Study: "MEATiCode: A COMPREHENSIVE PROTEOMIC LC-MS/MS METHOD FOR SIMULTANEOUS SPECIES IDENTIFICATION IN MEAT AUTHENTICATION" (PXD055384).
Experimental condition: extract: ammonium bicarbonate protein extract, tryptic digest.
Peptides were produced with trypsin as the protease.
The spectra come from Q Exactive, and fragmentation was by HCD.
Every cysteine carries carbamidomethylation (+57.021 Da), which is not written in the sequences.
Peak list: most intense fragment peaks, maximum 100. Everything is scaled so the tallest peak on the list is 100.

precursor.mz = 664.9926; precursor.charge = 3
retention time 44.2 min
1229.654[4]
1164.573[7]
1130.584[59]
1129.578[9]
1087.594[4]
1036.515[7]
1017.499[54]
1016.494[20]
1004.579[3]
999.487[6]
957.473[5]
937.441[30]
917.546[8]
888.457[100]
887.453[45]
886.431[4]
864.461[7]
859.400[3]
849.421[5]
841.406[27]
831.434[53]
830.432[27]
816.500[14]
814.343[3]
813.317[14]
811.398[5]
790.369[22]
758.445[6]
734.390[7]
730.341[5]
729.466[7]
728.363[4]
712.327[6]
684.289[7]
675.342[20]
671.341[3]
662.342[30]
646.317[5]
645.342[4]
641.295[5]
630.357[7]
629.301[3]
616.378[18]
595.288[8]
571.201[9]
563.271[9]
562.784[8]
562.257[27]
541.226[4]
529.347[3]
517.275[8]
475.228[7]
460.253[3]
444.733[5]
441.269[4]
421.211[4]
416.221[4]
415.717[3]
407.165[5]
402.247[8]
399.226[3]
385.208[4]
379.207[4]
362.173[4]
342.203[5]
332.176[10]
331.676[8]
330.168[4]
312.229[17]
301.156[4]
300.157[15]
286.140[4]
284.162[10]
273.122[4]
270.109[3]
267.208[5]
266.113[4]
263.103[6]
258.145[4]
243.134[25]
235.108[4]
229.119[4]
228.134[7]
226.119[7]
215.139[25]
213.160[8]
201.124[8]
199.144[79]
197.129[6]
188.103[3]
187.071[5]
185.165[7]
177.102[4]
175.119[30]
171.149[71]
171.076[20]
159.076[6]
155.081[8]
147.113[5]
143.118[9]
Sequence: GTGGVDTAAVGAVFDISNADR
How sure: 99%
Formula: C83H133N25O32; Monoisotopic mass: 1991.9548 Da; Cleavages seen: 13 of 20; Protein's organism: Gallus gallus; Measured neutral mass: 1991.956 Da; Residues whose order the peaks leave open: G1-T2, D6-A9, N18-D20
Ion assignments: 159.076 = b2 | 175.119 = y1 | 188.103 = a3 | 273.122 = b4 | 475.228 = y4 | 562.257 = y5 | 641.295 = b8-H2O | 675.342 = y6 | 712.327 = b9-H2O | 730.341 = b9 | 790.369 = y7 | 811.398 = y16++ | 886.431 = b11 | 937.441 = y8 | 957.473 = b12 | 1036.515 = y9 | 1164.573 = y11